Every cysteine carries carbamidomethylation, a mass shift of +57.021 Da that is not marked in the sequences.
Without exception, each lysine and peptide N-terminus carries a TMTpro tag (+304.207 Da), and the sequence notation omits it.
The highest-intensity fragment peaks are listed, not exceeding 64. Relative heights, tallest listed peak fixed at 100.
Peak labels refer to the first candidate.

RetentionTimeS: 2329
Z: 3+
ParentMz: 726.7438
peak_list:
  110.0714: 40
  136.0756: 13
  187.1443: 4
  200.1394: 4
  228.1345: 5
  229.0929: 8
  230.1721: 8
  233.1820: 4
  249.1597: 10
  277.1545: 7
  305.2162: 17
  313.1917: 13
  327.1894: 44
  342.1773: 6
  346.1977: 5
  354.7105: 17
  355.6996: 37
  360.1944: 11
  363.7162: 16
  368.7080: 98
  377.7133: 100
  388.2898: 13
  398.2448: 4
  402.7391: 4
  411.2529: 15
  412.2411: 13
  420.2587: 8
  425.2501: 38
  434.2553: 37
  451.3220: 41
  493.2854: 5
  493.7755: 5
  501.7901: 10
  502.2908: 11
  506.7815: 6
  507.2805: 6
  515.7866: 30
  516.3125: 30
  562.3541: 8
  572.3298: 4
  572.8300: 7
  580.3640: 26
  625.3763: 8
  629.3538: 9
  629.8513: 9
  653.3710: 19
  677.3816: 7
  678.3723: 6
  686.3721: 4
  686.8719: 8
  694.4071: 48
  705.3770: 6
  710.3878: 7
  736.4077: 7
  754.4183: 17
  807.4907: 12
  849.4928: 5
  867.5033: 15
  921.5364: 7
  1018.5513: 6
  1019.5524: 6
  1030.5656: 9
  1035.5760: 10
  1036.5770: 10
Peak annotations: y_1 +K at 451.3220 | y_2 +E at 580.3640 | y_3 +N at 694.4071 | y_4 +L at 807.4907 | y_5 +N at 921.5364 | y_6 +N at 1035.5760 | b_2 +PN at 516.3125 | b_3 +H at 653.3710 | b_3++ at 327.1894 | b_4 +T at 754.4183 | b_4++ at 377.7133 | b_5 +I at 867.5033 | b_5++ at 434.2553 | b_6 +Y at 1030.5656 | b_6++ at 515.7866 | b_7++ +I at 572.3298 | b_8++ +N at 629.3538 | b_9++ +N at 686.3721 | y_2-H2O at 562.3541 | y_3-NH3 at 677.3816 | y_6-NH3 at 1018.5513 | b_4-H2O at 736.4077 | b_4-H2O++ at 368.7080 | b_5-H2O at 849.4928 | b_5-H2O++ at 425.2501 | b_6-H2O++ at 506.7815 | a_3 at 625.3763 | int. IN-CO at 200.1394 | int. IN at 228.1345 | int. NN at 229.0929 | int. IY-CO at 249.1597 | int. IY at 277.1545 | int. INN at 342.1773 | H immonium at 110.0714 | Y immonium at 136.0756 | tag ion at 305.2162 | b_6-H2O++ isotope at 507.2805 | b_8++ isotope at 629.8513 | y_6-NH3 isotope at 1019.5524 | y_6 isotope at 1036.5770
Putative peptide: PNHTIYINNLNEK
Reliability: 0.99
Next best: none
Elemental formula: C85[13C]14H158N22[15N]4O28 | Error: +0.3 ppm | Backbone bonds with an ion: 11 of 12 | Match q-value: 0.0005 | Order not fixed by the main ion series: P1-N2

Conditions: The sample was taken from Homo sapiens. Experimental condition: material: cells. Enzyme: trypsin. Fragmentation method: HCD.